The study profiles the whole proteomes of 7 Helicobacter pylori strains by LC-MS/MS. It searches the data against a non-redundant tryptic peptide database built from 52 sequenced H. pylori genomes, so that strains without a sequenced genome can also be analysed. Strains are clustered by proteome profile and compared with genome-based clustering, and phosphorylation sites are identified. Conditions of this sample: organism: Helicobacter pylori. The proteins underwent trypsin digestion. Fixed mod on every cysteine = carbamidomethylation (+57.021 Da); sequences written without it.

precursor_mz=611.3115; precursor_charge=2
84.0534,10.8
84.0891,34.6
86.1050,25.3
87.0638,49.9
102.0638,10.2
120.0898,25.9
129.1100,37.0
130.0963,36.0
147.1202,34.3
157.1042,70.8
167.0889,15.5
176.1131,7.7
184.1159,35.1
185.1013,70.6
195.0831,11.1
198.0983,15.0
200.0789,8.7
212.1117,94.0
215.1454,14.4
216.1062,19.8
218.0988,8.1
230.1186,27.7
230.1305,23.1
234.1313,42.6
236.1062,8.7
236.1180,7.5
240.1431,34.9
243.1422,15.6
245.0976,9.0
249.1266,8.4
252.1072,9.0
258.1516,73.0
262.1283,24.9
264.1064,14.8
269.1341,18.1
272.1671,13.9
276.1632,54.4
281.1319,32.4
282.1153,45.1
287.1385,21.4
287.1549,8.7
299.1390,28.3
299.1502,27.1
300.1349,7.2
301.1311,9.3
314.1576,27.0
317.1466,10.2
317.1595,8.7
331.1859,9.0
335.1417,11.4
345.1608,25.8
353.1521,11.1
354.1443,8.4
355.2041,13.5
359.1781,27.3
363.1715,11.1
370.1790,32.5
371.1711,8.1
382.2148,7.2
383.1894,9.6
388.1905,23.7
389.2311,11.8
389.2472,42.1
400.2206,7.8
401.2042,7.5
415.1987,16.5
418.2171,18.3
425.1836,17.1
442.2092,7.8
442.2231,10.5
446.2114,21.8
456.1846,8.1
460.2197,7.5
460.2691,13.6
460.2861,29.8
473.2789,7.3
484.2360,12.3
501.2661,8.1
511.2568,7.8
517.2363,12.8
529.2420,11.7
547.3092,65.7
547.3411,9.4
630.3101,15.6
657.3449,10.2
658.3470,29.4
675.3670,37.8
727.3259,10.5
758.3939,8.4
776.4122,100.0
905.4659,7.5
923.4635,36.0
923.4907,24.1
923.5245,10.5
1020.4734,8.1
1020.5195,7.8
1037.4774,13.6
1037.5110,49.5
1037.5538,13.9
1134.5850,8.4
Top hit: SPNFTQSALEK - 99%
Modified residues: none | Monoisotopic mass: 1220.6037 Da | Precursor error: +3.9 ppm | Explained intensity: 24% | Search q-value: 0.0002
Marked peaks:
776.4122 → y7
547.3092 → y5
1037.5110 → y9
389.2472 → y3
675.3670 → y6
658.3470 → y6-NH3
299.1390 → b3
923.4907 → y8
446.2114 → b4
287.1385 → QSA internal
460.2691 → y4
529.2420 → b5-H2O
317.1466 → TQS internal
657.3449 → y6-H2O
758.3939 → y7-H2O
1134.5850 → y10
400.2206 → QSAL internal
1020.5195 → y9-NH3
401.2042 → SALE internal
460.2197 → PNFT internal
905.4659 → y8-H2O